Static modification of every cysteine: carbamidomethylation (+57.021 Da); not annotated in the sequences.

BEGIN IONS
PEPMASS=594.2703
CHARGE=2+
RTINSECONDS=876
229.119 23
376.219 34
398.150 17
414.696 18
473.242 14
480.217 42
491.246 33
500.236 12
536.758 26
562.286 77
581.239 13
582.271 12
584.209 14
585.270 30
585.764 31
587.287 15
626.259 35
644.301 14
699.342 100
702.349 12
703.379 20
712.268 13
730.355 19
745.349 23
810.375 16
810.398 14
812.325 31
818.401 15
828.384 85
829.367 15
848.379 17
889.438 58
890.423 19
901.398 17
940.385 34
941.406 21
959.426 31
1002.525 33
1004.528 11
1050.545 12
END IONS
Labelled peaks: 376.22 y3 | 491.25 y4 | 562.29 y5 | 699.34 y6 | 828.38 y7 | 414.70 y7++ | 959.43 y8 | 480.22 y8++ | 536.76 y9++ | 229.12 b2 | 626.26 b5 | 812.33 b7 | 940.39 b8 | 810.38 y7-H2O | 585.27 precursor-H2O++ | 585.76 precursor-NH3++ | 398.15 int MEH
Proposed sequence: DLMEHADQTK
Estimated probability: 0.99
Calculated mass: 1186.5288 Da
Matched intensity: 62%
Backbone bonds with an ion: 8 of 9
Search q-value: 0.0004

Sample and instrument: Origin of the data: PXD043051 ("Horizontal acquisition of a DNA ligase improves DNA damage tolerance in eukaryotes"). The sample derives from Adineta vaga. Sample details: material: whole animal soluble protein extract. The digestion used trypsin. Acquired on timsTOF Pro.